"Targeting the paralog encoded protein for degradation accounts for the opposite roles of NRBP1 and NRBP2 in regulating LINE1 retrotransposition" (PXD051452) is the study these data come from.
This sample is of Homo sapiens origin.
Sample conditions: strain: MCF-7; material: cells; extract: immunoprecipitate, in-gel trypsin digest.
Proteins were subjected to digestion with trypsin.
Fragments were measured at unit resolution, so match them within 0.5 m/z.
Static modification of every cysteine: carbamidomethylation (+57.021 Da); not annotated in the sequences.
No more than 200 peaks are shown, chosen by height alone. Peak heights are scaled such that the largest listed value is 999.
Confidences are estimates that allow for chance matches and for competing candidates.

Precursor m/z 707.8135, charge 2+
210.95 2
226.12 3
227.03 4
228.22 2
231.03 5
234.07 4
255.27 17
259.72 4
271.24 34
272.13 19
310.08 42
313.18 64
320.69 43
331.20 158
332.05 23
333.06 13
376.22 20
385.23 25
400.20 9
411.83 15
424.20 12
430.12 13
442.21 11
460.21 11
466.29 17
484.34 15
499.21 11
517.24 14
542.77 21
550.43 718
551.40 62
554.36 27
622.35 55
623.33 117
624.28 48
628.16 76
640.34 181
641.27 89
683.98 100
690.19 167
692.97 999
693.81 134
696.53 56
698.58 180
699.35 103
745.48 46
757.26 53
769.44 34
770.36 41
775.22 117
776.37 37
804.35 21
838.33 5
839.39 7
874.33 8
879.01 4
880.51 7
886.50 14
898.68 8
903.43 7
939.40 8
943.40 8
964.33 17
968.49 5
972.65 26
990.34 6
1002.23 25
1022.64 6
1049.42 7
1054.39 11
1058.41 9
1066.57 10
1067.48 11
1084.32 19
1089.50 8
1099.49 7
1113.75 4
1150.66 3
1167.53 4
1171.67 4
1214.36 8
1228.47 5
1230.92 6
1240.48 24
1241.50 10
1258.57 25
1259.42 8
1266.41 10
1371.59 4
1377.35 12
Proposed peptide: (+26.02)-SSDGGSEEPPDRR 85%
Modified residues: an acetaldehyde adduct on the N-terminus
Monoisotopic mass: 1413.6120 Da
Matched intensity: 45%
Cleavages seen: 5 of 12
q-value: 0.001
Protein: Protein TANC2 (TANC2, Q9HCD6)
Residues: 21-33
Observed mass: 1413.612 Da
Order not shown by the fragments: S1-D3, G4-E7, P9-D11
Peak labels: 331.20 is y2+ +RR, 640.34 is y5+ +PPD, 769.44 is y6+ +E, 385.23 is y6++, 550.43 is y10++, 775.22 is b8+, 1240.48 is b12+, 313.18 is y2-H2O+, 622.35 is y5-H2O+, 623.33 is y5-NH3+, 376.22 is y6-H2O++, 628.16 is b7-H2O+, 757.26 is b8-H2O+, 698.58 is p-H2O++, 624.28 is y5-NH3+ isotope, 641.27 is y5+ isotope, 776.37 is b8+ isotope, 1241.50 is b12+ isotope